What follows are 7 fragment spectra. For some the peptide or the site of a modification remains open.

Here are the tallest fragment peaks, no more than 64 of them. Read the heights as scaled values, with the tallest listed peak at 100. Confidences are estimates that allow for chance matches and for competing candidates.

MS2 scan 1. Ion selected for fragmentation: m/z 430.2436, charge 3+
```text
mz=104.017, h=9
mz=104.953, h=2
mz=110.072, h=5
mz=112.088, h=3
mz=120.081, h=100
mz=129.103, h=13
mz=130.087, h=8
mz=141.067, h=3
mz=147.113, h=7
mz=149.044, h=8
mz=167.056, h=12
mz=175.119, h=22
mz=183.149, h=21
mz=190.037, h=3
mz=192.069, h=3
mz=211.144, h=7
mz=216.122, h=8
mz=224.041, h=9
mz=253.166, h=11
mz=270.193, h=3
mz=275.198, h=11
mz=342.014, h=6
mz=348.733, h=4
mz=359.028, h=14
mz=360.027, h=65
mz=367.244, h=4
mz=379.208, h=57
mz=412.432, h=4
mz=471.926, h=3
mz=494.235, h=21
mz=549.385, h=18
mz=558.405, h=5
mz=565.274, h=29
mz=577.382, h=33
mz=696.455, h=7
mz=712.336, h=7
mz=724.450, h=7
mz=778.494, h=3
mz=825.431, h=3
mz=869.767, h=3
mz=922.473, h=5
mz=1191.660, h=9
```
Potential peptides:
* PIRPLFADGFR (secure, 99%)
PTMs: none | Calculated monoisotopic mass: 1287.7088 Da | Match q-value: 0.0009 | Organism: Bacillus subtilis | Observed mass: 1287.709 Da
Peak labels: imm. R-NH3 = 112.088, imm. F = 120.081, y1 = 175.119, a2 = 183.149, b2 = 211.144, internal-IR = 270.193, b3 = 367.244, y3 = 379.208, y4 = 494.235, a5 = 549.385, y5 = 565.274, b5 = 577.382, a6 = 696.455, y6 = 712.336, b6 = 724.450, y7 = 825.431, y8 = 922.473, y10 = 1191.660

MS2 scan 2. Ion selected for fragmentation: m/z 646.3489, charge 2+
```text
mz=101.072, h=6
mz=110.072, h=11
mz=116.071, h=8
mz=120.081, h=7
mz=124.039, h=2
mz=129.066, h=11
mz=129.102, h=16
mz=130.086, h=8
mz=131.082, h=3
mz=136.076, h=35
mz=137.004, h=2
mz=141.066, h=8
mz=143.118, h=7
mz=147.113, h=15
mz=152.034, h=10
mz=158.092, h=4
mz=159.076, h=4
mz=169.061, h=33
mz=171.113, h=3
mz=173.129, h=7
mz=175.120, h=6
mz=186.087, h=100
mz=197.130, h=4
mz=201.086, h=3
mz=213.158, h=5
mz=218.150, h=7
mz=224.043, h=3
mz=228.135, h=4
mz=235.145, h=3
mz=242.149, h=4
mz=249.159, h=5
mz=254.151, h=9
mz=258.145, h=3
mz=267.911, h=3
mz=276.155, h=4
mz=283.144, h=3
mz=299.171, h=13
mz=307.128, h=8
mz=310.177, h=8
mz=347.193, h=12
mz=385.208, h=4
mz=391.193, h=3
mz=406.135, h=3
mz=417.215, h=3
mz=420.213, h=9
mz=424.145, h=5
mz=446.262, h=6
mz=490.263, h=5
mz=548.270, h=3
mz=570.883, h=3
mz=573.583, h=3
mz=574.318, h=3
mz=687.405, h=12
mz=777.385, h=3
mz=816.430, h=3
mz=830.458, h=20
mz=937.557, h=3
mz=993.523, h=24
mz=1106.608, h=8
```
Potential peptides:
* GQLYE(me)LQVAEK (probable, 90%)
PTMs: methylation on E5 | Calculated monoisotopic mass: 1290.6820 Da | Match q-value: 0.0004 | Organism: Bacillus subtilis | Observed mass: 1290.683 Da
Peak labels: imm. Q = 101.072, y1-H2O = 129.102, y1-NH3 = 130.086, imm. Y = 136.076, internal-VA-CO = 143.118, y1 = 147.113, a2 = 158.092, b2-NH3 = 169.061, internal-VA = 171.113, b2 = 186.087, internal-AE = 201.086, internal-QV = 228.135, internal-QL = 242.149, y2-H2O = 258.145, y2 = 276.155, b3 = 299.171, internal-YE(me) = 307.128, y3 = 347.193, internal-E(me)LQ = 385.208, internal-LYE(me) = 420.213, y4 = 446.262, internal-QLYE(me) = 548.270, y5 = 574.318, y6 = 687.405, y7 = 830.458, y8 = 993.523, y9 = 1106.608

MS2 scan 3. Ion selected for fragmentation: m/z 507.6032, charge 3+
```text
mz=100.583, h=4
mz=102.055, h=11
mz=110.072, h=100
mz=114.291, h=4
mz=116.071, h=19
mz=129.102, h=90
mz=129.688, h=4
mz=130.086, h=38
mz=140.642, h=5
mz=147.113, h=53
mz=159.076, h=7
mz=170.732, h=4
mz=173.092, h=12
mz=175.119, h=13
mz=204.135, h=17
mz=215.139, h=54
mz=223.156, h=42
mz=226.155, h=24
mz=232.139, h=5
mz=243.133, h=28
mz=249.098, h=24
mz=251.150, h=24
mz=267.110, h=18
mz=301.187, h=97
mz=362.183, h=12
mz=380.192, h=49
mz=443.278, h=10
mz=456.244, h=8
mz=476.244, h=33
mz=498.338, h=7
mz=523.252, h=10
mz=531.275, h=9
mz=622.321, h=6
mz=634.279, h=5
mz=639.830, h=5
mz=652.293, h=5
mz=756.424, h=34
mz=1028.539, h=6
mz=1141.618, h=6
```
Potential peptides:
* IEHIEE(me)PKTEPGK (favoured, 80%)
* IEHIE(me)EPKTEPGK (outside chance, 10%)
Same sequence; the site is what is uncertain.
Organism: Bacillus subtilis | Observed mass: 1519.788 Da
Peak labels, taking the likeliest candidate: imm. E = 102.055, imm. H = 110.072, y1-H2O = 129.102, y1-NH3 = 130.086, y1 = 147.113, y2 = 204.135, a2 = 215.139, internal-HI-CO = 223.156, internal-PK = 226.155, b2 = 243.133, internal-EH-H2O = 249.098, internal-HI = 251.150, internal-EH = 267.110, y3 = 301.187, b3-H2O = 362.183, b3 = 380.192, internal-PKTE = 456.244, internal-HIEE(me) = 523.252, y5 = 531.275, b5 = 622.321, y11 2+ = 639.830, y7 = 756.424, y9 = 1028.539, y10 = 1141.618

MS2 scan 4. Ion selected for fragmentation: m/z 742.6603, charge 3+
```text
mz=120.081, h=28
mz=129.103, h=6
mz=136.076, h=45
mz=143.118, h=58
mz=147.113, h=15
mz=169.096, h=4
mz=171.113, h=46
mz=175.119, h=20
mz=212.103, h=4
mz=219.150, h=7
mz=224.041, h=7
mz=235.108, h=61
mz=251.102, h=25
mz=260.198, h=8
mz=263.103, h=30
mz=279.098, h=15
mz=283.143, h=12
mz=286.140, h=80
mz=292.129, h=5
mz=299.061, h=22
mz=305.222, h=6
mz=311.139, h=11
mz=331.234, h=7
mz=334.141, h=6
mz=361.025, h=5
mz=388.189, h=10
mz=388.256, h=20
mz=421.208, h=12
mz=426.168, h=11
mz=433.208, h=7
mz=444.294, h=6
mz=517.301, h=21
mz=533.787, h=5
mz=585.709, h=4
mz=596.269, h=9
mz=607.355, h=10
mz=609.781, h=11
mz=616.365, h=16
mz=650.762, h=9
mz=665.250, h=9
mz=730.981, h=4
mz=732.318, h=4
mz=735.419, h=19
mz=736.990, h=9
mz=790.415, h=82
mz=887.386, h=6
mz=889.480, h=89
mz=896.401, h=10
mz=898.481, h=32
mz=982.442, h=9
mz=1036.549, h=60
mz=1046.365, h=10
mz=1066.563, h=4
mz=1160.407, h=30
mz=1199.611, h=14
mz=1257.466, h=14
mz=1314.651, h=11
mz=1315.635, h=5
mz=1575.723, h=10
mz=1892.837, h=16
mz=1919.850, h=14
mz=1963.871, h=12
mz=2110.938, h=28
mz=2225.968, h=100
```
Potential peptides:
* DFATSELEDNPAYQYAVVR with a calcium ion in place of two protons (+37.947 Da) (unlocalised) (probable, 90%)
Organism: Bacillus subtilis | Observed mass: 2224.959 Da
Peak labels: imm. F = 120.081, imm. Y = 136.076, y1 = 175.119, a2 = 235.108, b2 = 263.103, internal-NPA = 283.143, b3 = 334.141, y4 = 444.294, y9 2+ = 533.787, y5 = 607.355, y6 = 735.419, precursor-NH3 3+ = 736.990, y15-H2O 2+ = 887.386, y15 2+ = 896.401, y7 = 898.481, y17 2+ = 982.442, b9 = 1046.365, y9 = 1066.563, b10 = 1160.407, b11 = 1257.466, y13 = 1575.723, y16 = 1892.837, y17 = 1963.871, y18 = 2110.938, precursor = 2225.968

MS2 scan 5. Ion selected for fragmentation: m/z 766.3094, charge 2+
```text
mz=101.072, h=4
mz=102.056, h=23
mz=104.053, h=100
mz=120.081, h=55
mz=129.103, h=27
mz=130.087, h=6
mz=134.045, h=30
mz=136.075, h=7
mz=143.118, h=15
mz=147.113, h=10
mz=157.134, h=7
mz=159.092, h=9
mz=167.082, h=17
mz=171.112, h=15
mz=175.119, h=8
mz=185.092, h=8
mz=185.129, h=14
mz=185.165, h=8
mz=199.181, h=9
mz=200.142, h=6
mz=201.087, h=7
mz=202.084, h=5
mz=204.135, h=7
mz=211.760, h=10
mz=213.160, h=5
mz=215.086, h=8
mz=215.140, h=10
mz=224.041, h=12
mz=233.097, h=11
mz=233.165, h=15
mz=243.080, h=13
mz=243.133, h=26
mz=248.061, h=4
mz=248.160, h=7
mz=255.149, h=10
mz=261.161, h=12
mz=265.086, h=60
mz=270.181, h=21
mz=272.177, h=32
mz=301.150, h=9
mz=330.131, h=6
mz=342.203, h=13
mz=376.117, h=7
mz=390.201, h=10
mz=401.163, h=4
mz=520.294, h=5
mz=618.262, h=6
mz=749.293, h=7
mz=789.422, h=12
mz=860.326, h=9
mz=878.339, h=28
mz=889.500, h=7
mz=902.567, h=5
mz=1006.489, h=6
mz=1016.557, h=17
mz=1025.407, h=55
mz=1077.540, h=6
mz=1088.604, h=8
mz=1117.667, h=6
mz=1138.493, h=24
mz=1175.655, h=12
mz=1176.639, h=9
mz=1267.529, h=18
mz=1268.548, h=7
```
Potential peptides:
* KMDENMEFLEMD (secure, 99%)
PTMs: none | Calculated monoisotopic mass: 1530.6041 Da | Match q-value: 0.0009 | Organism: Bacillus subtilis | Observed mass: 1530.604 Da
Peak labels: imm. E = 102.056, imm. M = 104.053, imm. F = 120.081, y1 = 134.045, internal-LE-CO = 215.140, internal-FL-CO = 233.165, internal-LE = 243.133, internal-FL = 261.161, y2 = 265.086, y3-H2O = 376.117, internal-EFL = 390.201, b5 = 618.262, b6 = 749.293, b7-H2O = 860.326, b7 = 878.339, b8 = 1025.407, b9 = 1138.493, b10 = 1267.529

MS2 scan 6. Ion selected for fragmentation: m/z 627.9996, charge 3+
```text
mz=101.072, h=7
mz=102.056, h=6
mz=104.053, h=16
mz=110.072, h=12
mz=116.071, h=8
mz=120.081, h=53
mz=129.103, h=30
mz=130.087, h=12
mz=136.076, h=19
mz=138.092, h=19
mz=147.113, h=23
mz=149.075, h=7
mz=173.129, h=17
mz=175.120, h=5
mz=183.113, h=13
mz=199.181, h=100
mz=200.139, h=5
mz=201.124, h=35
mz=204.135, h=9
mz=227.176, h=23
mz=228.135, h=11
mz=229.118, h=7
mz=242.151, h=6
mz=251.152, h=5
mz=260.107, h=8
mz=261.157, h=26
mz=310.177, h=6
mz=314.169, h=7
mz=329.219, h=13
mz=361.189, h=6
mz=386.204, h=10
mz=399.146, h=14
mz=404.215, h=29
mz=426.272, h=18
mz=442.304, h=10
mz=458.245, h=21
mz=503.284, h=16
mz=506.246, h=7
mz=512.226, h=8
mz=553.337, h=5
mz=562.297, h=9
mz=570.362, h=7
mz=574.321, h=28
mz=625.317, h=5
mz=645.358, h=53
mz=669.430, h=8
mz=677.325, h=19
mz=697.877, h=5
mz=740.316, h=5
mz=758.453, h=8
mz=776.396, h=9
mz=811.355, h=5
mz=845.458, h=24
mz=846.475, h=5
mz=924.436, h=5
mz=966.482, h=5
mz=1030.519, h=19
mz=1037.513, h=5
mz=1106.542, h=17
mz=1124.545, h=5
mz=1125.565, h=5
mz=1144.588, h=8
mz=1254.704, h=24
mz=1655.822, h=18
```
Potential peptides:
* LISC[+71.0371]HLGNGASIAAVE[+14.0157]GGK (uncertain, 40%)
Observed mass: 1880.977 Da
Peak labels: imm. H = 110.072, y1-H2O = 129.103, y1-NH3 = 130.087, y1 = 147.113, internal-IS-CO = 173.129, internal-IS-H2O = 183.113, a2 = 199.181, internal-IS = 201.124, y2 = 204.135, b2 = 227.176, internal-AAV = 242.151, internal-HL = 251.152, y3 = 261.157, y4-H2O = 386.204, internal-SC[+71.0371]H = 399.146, y4 = 404.215, y5 = 503.284, internal-ISC[+71.0371]H = 512.226, y6 = 574.321, b5 = 625.317, y7 = 645.358, y15 2+ = 697.877, b9 = 966.482, b10 = 1037.513, b11-H2O = 1106.542, b11 = 1124.545, y17 = 1655.822

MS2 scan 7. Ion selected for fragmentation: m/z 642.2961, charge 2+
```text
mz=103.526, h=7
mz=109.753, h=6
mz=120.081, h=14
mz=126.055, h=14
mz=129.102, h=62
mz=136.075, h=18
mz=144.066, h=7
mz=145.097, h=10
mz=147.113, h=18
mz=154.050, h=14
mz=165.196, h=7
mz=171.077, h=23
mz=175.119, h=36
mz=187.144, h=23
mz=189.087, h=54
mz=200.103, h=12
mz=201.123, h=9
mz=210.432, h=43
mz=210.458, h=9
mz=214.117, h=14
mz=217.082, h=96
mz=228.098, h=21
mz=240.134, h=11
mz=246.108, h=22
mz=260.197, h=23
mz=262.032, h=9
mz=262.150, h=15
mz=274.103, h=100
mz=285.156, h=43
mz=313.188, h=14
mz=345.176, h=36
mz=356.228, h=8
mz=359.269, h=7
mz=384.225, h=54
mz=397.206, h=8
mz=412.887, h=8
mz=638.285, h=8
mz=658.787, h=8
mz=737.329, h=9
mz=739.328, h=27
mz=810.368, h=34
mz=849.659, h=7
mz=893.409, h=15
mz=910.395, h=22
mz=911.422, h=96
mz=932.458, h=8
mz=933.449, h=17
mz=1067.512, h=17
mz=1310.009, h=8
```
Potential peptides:
* SEGVTATTGW(diox)SR (probable, 85%)
PTMs: dioxidation on W10 | Calculated monoisotopic mass: 1282.5790 Da | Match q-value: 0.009 | Organism: Bacillus subtilis | Observed mass: 1282.578 Da
Peak labels: y1 = 175.119, a2 = 189.087, internal-VT = 201.123, b2 = 217.082, a3 = 246.108, y2 = 262.150, b3 = 274.103, y5 = 638.285, y6 = 739.328, y7 = 810.368, y8-H2O = 893.409, y8 = 911.422, y10 = 1067.512

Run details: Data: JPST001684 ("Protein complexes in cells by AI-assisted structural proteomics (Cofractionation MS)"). Organism of origin: Bacillus subtilis subsp. subtilis str. 168. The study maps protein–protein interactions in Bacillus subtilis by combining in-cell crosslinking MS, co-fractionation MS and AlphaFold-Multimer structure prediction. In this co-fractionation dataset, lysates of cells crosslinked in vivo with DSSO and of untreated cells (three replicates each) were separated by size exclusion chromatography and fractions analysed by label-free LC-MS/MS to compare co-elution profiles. Proteolytic enzyme: trypsin. The mass spectrometer used for acquisition was Q Exactive.